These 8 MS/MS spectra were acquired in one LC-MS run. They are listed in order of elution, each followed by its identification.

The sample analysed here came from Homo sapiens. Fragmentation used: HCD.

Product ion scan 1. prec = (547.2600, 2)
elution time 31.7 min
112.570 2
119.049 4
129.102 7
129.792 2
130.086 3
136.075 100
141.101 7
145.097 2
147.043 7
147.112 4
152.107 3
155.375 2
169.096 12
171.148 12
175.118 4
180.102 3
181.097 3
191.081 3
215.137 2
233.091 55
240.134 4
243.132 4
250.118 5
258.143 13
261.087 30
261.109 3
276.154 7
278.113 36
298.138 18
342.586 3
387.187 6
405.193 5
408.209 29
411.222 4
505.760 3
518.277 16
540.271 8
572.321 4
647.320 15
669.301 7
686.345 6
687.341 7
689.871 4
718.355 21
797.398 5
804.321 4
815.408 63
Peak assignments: 147.112 y1 +K, 276.154 y2 +E, 405.193 y3 +E, 518.277 y4 +L, 647.320 y5 +E, 718.355 y6 +A, 815.408 y7 +P, 408.209 y7++, 278.113 b2 +YN, 129.102 y1-H2O, 130.086 y1-NH3, 258.143 y2-H2O, 387.187 y3-H2O, 797.398 y7-H2O, 261.087 b2-NH3, 250.118 a2, 141.101 internal PA-CO, 169.096 internal PA, 215.137 internal EL-CO, 243.132 internal EL, 298.138 internal PAE, 411.222 internal PAEL, 669.301 internal PAELEE, 136.075 immonium Y
First choice: YNPAELEEK selected as M+1 (prob. 0.90)
Modifications: none
From protein: Isopentenyl-diphosphate delta-isomerase 2 (IDI2, Q9BXS1)

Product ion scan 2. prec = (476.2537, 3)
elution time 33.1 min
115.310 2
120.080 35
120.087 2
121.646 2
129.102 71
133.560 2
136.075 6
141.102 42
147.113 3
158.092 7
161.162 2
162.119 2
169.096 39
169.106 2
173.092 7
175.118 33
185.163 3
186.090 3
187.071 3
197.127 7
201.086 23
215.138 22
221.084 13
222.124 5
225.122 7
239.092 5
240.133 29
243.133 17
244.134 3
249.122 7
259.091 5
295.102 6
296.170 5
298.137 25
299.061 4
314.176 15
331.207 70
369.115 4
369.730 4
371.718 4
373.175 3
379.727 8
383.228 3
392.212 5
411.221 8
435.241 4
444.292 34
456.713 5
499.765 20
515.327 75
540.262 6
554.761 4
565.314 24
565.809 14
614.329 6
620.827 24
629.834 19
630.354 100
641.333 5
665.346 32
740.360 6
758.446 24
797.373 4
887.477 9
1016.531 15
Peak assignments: 175.118 y1 +R, 331.207 y3 +GV, 444.292 y4 +I, 515.327 y5 +A, 630.354 y6 +D, 758.446 y7 +K, 379.727 y7++, 887.477 y8 +E, 1016.531 y9 +E, 565.314 y10++ +L, 629.834 y11++ +E, 665.346 y12++ +A, 169.096 b2 +PA, 298.137 b3 +E, 411.221 b4 +L, 540.262 b5 +E, 456.713 b8++ +EKD, 158.092 y1-NH3, 314.176 y3-NH3, 435.241 y8-H2O++, 499.765 y9-H2O++, 620.827 y11-H2O++, 141.102 a2, 383.228 a4, 173.092 internal AE-CO, 187.071 internal DA, 201.086 internal AE, 215.138 internal EL-CO, 225.122 internal EL-H2O, 243.133 internal EL, 259.091 internal EE, 244.134 internal EL iso1
First choice: PAELEEKDAIGVR (prob. 0.99)
Modifications: none
Precursor error: -5.0 ppm
From protein: Isopentenyl-diphosphate delta-isomerase 2 (IDI2, Q9BXS1)

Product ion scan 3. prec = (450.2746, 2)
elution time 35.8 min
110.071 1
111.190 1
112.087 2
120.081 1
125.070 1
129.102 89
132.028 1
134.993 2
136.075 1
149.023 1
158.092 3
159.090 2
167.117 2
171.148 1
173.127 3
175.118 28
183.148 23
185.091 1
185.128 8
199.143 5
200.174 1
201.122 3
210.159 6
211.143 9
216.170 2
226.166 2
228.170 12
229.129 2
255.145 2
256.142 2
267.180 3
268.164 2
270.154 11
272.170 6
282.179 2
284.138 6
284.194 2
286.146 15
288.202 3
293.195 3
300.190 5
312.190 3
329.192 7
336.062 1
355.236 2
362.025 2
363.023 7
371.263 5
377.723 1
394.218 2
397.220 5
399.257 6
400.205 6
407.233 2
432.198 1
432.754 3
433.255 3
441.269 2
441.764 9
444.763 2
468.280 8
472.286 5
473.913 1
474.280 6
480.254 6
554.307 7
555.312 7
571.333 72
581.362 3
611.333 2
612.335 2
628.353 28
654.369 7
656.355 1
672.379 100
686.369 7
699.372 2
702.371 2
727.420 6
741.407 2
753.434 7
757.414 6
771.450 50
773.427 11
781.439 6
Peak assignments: 175.118 y1 +R, 288.202 y2 +L, 474.280 y3 +W, 571.333 y4 +P, 672.379 y5 +T, 771.450 y6 +V, 228.170 b2 +KV, 158.092 y1-NH3, 554.307 y4-NH3, 654.369 y5-H2O, 753.434 y6-H2O, 210.159 b2-H2O, 211.143 b2-NH3, 312.190 b3-NH3, 200.174 a2, 441.269 p-H2O++, 441.764 p-NH3++, 173.127 internal VT-CO, 201.122 internal VT, 256.142 internal PW-CO, 284.138 internal PW, 397.220 internal PWL, 112.087 immonium R-NH3, 159.090 immonium W
First choice: KVTPWLR (prob. 0.99)
Modifications: none
Precursor error: -4.7 ppm
From protein: Isopentenyl-diphosphate delta-isomerase 2 (IDI2, Q9BXS1)

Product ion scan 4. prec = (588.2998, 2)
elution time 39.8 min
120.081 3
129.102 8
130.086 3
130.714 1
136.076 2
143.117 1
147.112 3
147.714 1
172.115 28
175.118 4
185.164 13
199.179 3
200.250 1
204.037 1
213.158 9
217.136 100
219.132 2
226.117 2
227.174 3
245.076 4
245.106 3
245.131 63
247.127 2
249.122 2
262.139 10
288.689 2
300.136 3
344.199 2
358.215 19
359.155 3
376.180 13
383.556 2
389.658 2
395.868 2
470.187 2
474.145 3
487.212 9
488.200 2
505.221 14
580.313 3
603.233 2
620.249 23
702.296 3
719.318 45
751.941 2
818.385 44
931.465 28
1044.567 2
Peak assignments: 147.112 y1 +K, 262.139 y2 +D, 376.180 y3 +N, 505.221 y4 +E, 620.249 y5 +D, 719.318 y6 +V, 818.385 y7 +V, 931.465 y8 +I, 245.131 b2 +ML, 358.215 b3 +I, 129.102 y1-H2O, 130.086 y1-NH3, 359.155 y3-NH3, 487.212 y4-H2O, 488.200 y4-NH3, 702.296 y6-NH3, 217.136 a2, 185.164 internal IV-CO, 199.179 internal LI-CO, 213.158 internal IV, 227.174 internal LI, 245.076 internal DE, 474.145 internal DEND
First choice: MLIVVDENDK (prob. 0.99)
Modifications: none
Precursor error: -4.5 ppm
From protein: Isopentenyl-diphosphate delta-isomerase 2 (IDI2, Q9BXS1)

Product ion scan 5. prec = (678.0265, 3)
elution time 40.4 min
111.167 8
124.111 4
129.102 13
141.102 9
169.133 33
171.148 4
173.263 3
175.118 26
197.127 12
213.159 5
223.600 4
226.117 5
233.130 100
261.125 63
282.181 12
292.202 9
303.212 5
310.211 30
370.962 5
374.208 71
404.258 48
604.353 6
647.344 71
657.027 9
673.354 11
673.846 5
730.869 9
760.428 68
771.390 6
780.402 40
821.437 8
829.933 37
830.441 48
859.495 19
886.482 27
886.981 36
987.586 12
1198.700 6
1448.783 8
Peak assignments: 175.118 y1 +R, 303.212 y2 +K, 404.258 y3 +T, 647.344 y6 +GAD, 760.428 y7 +I, 859.495 y8 +V, 987.586 y9 +K, 673.354 y12++ +END, 730.869 y13++ +D, 780.402 y14++ +V, 829.933 y15++ +V, 886.482 y16++ +I, 261.125 b2 +M(+15.99)L, 374.208 b3 +I, 771.390 y14-H2O++, 197.127 b2-CH4SO, 310.211 b3-CH4SO, 233.130 a2, 213.159 internal IV, 830.441 y15++ iso1, 886.981 y16++ iso1
First choice: M(+15.99)LIVVDENDKVIGADTKR (prob. 0.99)
Modifications: oxidation on M1
Precursor error: -4.6 ppm
From protein: Isopentenyl-diphosphate delta-isomerase 2 (IDI2, Q9BXS1)

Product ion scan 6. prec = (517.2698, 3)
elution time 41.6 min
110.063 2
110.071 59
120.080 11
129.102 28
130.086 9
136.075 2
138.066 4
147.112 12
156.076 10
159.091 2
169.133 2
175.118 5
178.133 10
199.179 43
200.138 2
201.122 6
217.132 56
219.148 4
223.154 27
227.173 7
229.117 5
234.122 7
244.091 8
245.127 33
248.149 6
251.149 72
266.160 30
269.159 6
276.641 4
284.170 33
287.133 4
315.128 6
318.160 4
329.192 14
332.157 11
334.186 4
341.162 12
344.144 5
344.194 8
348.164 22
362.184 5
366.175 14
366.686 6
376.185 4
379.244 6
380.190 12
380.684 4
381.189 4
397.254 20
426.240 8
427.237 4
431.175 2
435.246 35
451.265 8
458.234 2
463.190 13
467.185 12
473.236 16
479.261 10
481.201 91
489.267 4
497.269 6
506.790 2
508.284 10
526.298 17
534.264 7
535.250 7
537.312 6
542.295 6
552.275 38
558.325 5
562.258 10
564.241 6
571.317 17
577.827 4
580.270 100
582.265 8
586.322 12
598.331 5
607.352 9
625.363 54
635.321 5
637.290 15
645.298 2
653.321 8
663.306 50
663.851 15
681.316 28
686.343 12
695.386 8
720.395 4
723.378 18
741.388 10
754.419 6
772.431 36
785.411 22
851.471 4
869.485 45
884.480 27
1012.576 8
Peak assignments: 147.112 y1 +K, 284.170 y2 +H, 397.254 y3 +L, 526.298 y4 +E, 625.363 y5 +V, 772.431 y6 +F, 869.485 y7 +P, 435.246 y7++, 251.149 b2 +HL, 366.175 b3 +D, 481.201 b4 +D, 580.270 b5 +V, 681.316 b6 +T, 341.162 b6++, 129.102 y1-H2O, 130.086 y1-NH3, 266.160 y2-H2O, 379.244 y3-H2O, 508.284 y4-H2O, 607.352 y5-H2O, 754.419 y6-H2O, 851.471 y7-H2O, 426.240 y7-H2O++, 348.164 b3-H2O, 463.190 b4-H2O, 562.258 b5-H2O, 663.306 b6-H2O, 332.157 b6-H2O++, 380.684 b7-H2O++, 223.154 a2, 552.275 a5, 653.321 a6, 201.122 internal VT, 217.132 internal PF-CO, 229.117 internal LD, 245.127 internal PF, 344.144 internal LDD, 344.194 internal PFV, 362.184 internal ELH-H2O, 376.185 internal FVE, 380.190 internal ELH, 431.175 internal DDVT, 473.236 internal PFVE, 479.261 internal VELH, 489.267 internal FVEL, 586.322 internal PFVEL, 723.378 internal PFVELH, 110.071 immonium H, 120.080 immonium F
First choice: HLDDVTPFVELHK (prob. 0.99)
Modifications: none
Precursor error: -3.9 ppm
From protein: Isopentenyl-diphosphate delta-isomerase 2 (IDI2, Q9BXS1)

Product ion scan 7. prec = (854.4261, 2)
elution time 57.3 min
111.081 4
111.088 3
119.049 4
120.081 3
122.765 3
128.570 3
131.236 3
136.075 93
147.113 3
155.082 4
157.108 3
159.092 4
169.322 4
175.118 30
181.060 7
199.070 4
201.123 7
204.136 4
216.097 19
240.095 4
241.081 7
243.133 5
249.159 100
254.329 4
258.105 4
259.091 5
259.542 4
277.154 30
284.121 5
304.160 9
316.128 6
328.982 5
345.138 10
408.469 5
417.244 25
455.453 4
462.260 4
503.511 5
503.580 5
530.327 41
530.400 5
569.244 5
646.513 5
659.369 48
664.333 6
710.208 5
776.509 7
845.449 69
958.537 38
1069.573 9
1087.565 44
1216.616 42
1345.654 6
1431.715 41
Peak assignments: 175.118 y1 +R, 304.160 y2 +E, 417.244 y3 +L, 530.327 y4 +L, 659.369 y5 +E, 845.449 y6 +W, 958.537 y7 +L, 1087.565 y8 +E, 1216.616 y9 +E, 1431.715 y11 +SQ, 277.154 b2 +YL, 157.108 y1-H2O, 1069.573 y8-H2O, 664.333 y10-NH3++, 249.159 a2, 201.123 internal LS, 216.097 internal SQ, 240.095 internal QE-H2O, 241.081 internal EE-H2O, 243.133 internal EL, 258.105 internal QE, 259.091 internal EE, 316.128 internal WE, 345.138 internal SQE, 136.075 immonium Y, 159.092 immonium W
First choice: YLSQEELWELLER (prob. 0.99)
Modifications: none
Precursor error: -8.1 ppm
From protein: Isopentenyl-diphosphate delta-isomerase 2 (IDI2, Q9BXS1)

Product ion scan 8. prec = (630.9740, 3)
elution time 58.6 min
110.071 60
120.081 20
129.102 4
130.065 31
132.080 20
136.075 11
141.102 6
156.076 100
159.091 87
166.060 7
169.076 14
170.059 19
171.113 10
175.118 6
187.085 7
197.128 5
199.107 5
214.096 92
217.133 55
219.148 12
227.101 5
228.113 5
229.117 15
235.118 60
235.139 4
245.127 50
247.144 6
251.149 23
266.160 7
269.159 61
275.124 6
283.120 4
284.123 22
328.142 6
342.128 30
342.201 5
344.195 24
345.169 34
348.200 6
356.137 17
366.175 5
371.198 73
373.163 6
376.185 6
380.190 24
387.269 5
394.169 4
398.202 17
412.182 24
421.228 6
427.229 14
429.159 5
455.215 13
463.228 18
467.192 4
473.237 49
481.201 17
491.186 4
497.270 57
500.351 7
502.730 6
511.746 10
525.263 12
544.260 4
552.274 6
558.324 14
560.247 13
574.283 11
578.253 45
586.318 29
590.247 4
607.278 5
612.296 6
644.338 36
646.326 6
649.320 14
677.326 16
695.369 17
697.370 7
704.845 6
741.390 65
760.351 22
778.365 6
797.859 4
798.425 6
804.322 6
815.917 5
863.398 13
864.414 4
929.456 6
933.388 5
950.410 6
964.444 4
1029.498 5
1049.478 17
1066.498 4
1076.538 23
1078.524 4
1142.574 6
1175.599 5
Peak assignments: 156.076 y1 +H, 269.159 y2 +L, 398.202 y3 +E, 497.270 y4 +V, 644.338 y5 +F, 741.390 y6 +P, 371.198 y6++, 373.163 b2 +WW, 607.278 b4 +PH, 950.410 b7 +LDD, 1049.478 b8 +V, 251.149 y2-H2O, 380.190 y3-H2O, 345.169 a2, 342.201 internal VEL, 344.195 internal PFV, 348.200 internal PHL, 366.175 internal HLD, 376.185 internal FVE, 463.228 internal PHLD, 473.237 internal PFVE, 481.201 internal HLDD, 578.253 internal PHLDD, 586.318 internal PFVEL, 677.326 internal PHLDDV, 110.071 immonium H, 120.081 immonium F, 159.091 immonium W
First choice: WWPHLDDVTPFVELH (prob. 0.99)
Modifications: none
Precursor error: -5.2 ppm
From protein: Isopentenyl-diphosphate delta-isomerase 2 (IDI2, Q9BXS1)